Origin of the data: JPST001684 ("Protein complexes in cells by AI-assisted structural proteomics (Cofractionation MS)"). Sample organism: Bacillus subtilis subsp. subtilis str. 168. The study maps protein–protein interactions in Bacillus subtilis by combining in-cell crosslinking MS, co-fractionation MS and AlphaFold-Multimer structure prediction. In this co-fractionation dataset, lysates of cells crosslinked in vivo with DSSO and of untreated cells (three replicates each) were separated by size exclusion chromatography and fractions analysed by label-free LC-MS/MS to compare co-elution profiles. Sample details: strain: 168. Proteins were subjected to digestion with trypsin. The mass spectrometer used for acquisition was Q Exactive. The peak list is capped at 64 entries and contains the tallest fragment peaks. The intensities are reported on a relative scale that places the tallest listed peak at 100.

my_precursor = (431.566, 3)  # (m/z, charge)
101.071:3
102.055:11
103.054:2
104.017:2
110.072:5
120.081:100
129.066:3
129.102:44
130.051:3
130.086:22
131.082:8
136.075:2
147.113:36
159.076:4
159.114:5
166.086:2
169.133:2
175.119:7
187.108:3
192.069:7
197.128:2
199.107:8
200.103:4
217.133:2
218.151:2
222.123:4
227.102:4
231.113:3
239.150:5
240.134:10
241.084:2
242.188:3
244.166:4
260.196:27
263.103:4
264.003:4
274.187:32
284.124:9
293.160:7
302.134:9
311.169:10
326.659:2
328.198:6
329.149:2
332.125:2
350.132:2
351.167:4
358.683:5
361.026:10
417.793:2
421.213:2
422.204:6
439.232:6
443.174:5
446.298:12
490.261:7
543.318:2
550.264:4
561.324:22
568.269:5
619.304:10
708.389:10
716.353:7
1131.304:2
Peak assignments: 147.113 -> y1 +K | 260.196 -> y2 +I | 446.298 -> y4 +SV | 561.324 -> y5 +D | 708.389 -> y6 +F | 328.198 -> b3 +QKA | 129.102 -> y1-H2O | 130.086 -> y1-NH3 | 242.188 -> y2-H2O | 543.318 -> y5-H2O | 239.150 -> b2-H2O | 240.134 -> b2-NH3 | 120.081 -> b2-H2O^2+ | 311.169 -> b3-NH3 | 439.232 -> b4-NH3 | 568.269 -> b5-NH3 | 101.071 -> a1 | 159.114 -> internal SV-CO | 187.108 -> internal SV | 200.103 -> internal AQ | 263.103 -> internal FD | 284.124 -> internal DSV-H2O | 302.134 -> internal DSV | 332.125 -> internal FDS-H2O | 350.132 -> internal FDS | 102.055 -> immonium E
ID: QKAQEFDSVIK - firm, 99%
Formula: C57H93N15O19
Theoretical neutral mass: 1291.6772 Da
Matched intensity: 67%
Cleavages seen: 6 of 10
Observed mass: 1291.676 Da
Order not shown by the fragments: Q1-A3, Q4-E5, S8-V9